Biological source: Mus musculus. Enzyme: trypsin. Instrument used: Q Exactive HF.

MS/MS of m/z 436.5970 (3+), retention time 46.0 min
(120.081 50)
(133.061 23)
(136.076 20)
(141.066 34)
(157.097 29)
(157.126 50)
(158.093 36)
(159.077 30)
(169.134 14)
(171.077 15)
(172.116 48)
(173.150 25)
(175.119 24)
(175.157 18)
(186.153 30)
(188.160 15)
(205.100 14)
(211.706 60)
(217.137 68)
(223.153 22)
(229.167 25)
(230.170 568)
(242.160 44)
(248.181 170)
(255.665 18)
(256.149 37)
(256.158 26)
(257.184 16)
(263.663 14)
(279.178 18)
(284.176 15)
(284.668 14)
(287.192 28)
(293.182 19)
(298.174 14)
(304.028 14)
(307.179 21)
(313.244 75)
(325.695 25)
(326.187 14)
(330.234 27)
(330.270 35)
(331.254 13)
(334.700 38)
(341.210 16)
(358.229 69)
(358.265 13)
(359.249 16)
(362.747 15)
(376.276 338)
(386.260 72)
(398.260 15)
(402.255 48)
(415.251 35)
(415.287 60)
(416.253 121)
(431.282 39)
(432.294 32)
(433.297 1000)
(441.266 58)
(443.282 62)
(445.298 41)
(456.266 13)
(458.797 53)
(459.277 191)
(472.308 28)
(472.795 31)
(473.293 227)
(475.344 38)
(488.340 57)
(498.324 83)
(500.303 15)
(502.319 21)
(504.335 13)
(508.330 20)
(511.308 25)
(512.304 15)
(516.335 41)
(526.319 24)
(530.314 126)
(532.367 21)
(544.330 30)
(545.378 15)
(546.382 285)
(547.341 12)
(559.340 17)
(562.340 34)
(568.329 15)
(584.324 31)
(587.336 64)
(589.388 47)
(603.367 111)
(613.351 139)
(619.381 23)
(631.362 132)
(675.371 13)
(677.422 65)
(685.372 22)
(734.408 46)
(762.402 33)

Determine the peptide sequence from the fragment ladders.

A precursor at m/z 436.5970 with charge 3+ means a neutral mass of 1306.769 Da.

y ladder, starting at 19.018 for water plus a proton, read from the C-terminus:
y1 376.276: +357.258 = K(+229.16)
y2 433.297: +57.021 = G
y3 546.382: +113.085 = L/I
y4 677.422: +131.040 = M
From the final y ion to the whole peptide (MH+): 630.35 = a gap, not read here

b fragments, read from the N-terminus, starting with one proton (1.007):
b2 473.293: +472.286 = a gap that could be D + K(+229.16)
b3 530.314: +57.021 = G
b4 631.362: +101.048 = T
b5 762.402: +131.040 = M
Beyond the last b ion, up to the whole peptide (MH+, less water): 527.36 = a gap, not read here

From these steps alone: [472.286 Da]GTMLGK(+229.16). L = Leu or Ile.

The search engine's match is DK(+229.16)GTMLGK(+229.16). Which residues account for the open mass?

472.286 = DK(+229.16) (calculated 472.285)
Calculated mass 1306.768 Da; observed 1306.769 Da.

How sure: almost certain
Peak identities:
internal-GT-H2O: 141.066
internal-GT: 159.077
whole tag: 230.170
b4-H2O++: 307.179
y1-H2O: 358.265
y1-NH3: 359.249
y1: 376.276
y2-H2O: 415.287
y2: 433.297
a2: 445.298
b2-NH3: 456.266
b2: 473.293
internal-K(+229.16)GT-H2O: 498.324
a3: 502.319
b3-H2O: 512.304
internal-K(+229.16)GT: 516.335
b3: 530.314
y3: 546.382
a4: 603.367
b4-H2O: 613.351
b4: 631.362
y4: 677.422
a5: 734.408
b5: 762.402